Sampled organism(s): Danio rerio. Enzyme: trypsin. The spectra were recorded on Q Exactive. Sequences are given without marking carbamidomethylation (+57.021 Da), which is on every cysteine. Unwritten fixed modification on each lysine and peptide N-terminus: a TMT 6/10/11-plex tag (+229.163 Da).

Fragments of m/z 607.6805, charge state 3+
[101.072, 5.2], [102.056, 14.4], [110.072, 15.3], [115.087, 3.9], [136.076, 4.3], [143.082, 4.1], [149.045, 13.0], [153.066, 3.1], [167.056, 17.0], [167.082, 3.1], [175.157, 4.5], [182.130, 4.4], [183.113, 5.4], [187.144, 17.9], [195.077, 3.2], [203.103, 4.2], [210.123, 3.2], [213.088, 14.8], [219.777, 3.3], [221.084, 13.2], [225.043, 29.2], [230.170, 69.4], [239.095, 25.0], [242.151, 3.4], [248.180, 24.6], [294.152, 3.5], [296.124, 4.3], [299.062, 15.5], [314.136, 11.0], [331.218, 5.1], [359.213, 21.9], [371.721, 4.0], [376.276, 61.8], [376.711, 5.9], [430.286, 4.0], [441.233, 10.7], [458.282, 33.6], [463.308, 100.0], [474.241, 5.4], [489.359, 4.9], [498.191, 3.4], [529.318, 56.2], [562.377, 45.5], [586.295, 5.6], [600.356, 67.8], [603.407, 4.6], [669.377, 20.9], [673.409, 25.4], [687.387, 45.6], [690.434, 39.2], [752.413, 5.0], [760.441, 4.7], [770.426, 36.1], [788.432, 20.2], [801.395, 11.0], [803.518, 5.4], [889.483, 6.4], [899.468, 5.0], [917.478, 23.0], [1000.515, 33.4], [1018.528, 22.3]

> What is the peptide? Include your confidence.
- EVAASTETIQVSK 99%

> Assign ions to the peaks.
immonium Q	101.072
immonium E	102.056
int. AA-CO	115.087
int. AA	143.082
tag ion	230.170
int. IQ	242.151
a1	331.218
b1	359.213
y1	376.276
a2	430.286
b2	458.282
y2	463.308
b3	529.318
y3	562.377
b4	600.356
b5-H2O	669.377
y4-NH3	673.409
b5	687.387
y4	690.434
a6	760.441
b6-H2O	770.426
b6	788.432
y5	803.518
a7	889.483
b7-H2O	899.468
b7	917.478
b8-H2O	1000.515
b8	1018.528

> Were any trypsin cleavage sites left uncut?
There are none.

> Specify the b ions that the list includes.
b1, b2, b3, b4, b5, b6, b7 and b8.

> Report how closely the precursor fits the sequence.
The error is -5.5 ppm relative to the theoretical m/z of 607.6838.